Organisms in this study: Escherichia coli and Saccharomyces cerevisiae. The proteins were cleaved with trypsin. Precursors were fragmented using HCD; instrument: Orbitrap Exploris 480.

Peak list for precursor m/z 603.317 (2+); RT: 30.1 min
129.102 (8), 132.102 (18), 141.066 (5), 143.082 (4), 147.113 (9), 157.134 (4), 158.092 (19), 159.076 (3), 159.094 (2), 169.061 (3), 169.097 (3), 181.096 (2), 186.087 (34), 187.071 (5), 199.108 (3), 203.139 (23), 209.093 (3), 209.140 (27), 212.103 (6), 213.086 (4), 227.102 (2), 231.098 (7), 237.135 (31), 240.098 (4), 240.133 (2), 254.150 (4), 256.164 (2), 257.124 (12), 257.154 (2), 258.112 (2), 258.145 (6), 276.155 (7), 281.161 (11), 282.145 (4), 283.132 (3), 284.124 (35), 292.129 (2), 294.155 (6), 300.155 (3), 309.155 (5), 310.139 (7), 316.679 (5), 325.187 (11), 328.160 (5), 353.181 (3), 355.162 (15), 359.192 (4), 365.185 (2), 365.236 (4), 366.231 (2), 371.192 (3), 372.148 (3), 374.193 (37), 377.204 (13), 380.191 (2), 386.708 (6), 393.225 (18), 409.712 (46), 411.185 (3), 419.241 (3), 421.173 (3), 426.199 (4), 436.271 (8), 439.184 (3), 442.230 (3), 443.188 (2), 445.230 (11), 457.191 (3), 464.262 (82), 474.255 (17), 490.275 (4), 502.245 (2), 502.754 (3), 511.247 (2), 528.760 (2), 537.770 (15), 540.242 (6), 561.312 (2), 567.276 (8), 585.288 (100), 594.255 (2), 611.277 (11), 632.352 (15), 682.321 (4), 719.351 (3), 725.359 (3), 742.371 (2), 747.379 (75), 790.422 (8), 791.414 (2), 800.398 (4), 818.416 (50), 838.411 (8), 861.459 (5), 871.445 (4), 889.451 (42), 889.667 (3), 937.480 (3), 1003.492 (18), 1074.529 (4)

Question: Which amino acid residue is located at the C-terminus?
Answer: Leucine or isoleucine (L/I).

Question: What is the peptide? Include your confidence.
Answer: HVGVAPADAANAL
Posterior probability: 99%
Lower-ranked matches: -

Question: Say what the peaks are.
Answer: [(132.102, "y1"), (143.082, "int(AA)"), (158.092, "int(AN-CO)"), (159.076, "int(AD-CO)"), (159.094, "int(AN-CO) M+1"), (169.097, "int(AP)"), (186.087, "int(AN)"), (187.071, "int(AD)"), (203.139, "y2"), (209.140, "a2"), (237.135, "b2"), (240.133, "int(APA)"), (256.164, "int(VGV)"), (257.124, "int(AAN)"), (281.161, "b6++"), (284.124, "int(PAD)"), (294.155, "b3"), (300.155, "y3-NH3"), (316.679, "b7++"), (325.187, "int(GVAP)"), (328.160, "int(AANA)"), (355.162, "int(APAD)"), (365.185, "b8-H2O++"), (371.192, "y4-NH3"), (374.193, "b8++"), (393.225, "b4"), (409.712, "b9++"), (426.199, "int(PADAA)"), (442.230, "y5-NH3"), (445.230, "b10++"), (464.262, "b5"), (502.245, "b11++"), (528.760, "b12-H2O++"), (537.770, "b12++"), (540.242, "int(PADAAN)"), (561.312, "b6"), (632.352, "b7"), (742.371, "y8"), (747.379, "b8"), (790.422, "a9"), (800.398, "b9-H2O"), (818.416, "b9"), (861.459, "a10"), (871.445, "b10-H2O"), (889.451, "b10"), (1003.492, "b11"), (1074.529, "b12")]

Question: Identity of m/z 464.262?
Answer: Peak m/z 464.262 -> b5: the first 5 residues (HVGVA), charge 1+.